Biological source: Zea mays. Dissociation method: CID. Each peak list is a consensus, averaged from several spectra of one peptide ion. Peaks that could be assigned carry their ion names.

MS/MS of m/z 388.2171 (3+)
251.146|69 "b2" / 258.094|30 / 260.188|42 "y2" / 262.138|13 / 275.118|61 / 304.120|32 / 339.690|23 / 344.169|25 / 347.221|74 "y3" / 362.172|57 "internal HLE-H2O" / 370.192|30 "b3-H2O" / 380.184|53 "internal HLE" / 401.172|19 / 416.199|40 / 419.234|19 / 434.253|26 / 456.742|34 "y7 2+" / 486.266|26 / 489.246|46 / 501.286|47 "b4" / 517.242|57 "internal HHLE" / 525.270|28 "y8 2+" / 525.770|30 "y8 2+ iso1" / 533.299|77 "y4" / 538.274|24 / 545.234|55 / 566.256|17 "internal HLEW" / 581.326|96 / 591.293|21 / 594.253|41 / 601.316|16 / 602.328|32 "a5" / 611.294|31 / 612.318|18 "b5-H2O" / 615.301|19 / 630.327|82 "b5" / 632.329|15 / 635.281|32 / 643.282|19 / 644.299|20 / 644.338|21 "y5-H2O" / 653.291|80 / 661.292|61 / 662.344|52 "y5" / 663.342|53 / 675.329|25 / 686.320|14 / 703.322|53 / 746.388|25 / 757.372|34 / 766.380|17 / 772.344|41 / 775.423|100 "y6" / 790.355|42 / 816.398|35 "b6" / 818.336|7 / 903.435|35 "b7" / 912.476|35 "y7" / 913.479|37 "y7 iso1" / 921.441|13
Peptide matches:
1. IHHLEWSLK	99%
Monoisotopic mass: 1161.6295 Da | Backbone bonds with an ion: 7 of 8 | Residues the ladder does not order: L8-K9